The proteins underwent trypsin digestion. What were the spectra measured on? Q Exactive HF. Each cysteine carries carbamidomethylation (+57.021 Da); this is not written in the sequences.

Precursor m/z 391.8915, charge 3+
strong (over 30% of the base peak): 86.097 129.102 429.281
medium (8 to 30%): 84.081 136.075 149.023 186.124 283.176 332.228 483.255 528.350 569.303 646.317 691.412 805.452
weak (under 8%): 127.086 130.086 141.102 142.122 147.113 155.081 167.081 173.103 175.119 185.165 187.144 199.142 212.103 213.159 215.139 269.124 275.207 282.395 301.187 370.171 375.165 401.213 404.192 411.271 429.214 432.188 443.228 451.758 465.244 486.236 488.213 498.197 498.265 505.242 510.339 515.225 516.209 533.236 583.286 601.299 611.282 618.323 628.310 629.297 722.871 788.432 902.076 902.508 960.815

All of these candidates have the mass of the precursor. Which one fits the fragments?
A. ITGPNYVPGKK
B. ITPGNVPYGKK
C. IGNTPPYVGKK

A, namely ITGPNYVPGKK.

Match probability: 99%
Peak assignments:
* 147.113 = y1
* 275.207 = y2
* 332.228 = y3
* 429.281 = y4
* 528.350 = y5
* 691.412 = y6
* 805.452 = y7
* 902.508 = y8
* 451.758 = y8++
* 215.139 = b2
* 483.255 = b5
* 646.317 = b6
* 129.102 = y1-H2O
* 130.086 = y1-NH3
* 411.271 = y4-H2O
* 788.432 = y7-NH3
* 465.244 = b5-H2O
* 628.310 = b6-H2O
* 629.297 = b6-NH3
* 187.144 = a2
* 618.323 = a6
* 127.086 = GP-CO internal
* 155.081 = GP internal
* 186.124 = GK internal
* 212.103 = PN internal
* 269.124 = GPN internal
* 283.176 = PGK internal
* 370.171 = TGPN internal
* 375.165 = PNY internal
* 432.188 = GPNY internal
* 84.081 = Imm-K-NH3
* 86.097 = Imm-L/I
* 136.075 = Imm-Y